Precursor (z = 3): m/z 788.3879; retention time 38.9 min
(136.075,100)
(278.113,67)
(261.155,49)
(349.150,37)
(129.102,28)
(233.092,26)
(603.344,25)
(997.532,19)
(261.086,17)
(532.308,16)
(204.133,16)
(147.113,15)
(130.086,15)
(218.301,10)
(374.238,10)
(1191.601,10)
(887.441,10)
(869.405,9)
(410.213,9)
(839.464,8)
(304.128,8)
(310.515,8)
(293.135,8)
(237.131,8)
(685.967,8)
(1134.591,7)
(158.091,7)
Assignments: y1 +K 147.113; y2 +G 204.133; y3 +G 261.155; y4 +I 374.238; y6 +GT 532.308; y7 +A 603.344; y9 +HV 839.464; y11 +GT 997.532; y12 +H 1134.591; b2 +YN 278.113; b3 +A 349.150; y1-H2O 129.102; y1-NH3 130.086; b2-NH3 261.086; imm(Y) 136.075
Rank 1: YNAAGGSHVDSIGHGTHVAGTIGGK, 0.99
Chemical formula: C100H155N33O34
Theoretical neutral mass: 2362.1414 Da
Error: +0.2 ppm
Backbone bonds with an ion: 11 of 24
Measured neutral mass: 2362.142 Da

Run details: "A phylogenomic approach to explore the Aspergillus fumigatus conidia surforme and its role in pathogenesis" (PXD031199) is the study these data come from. The sample: material: conidial surface peptides (trypsin shaving); medium: potato dextrose agar. Peptides were generated by digestion with trypsin. Note that the instrument was Q Exactive HF.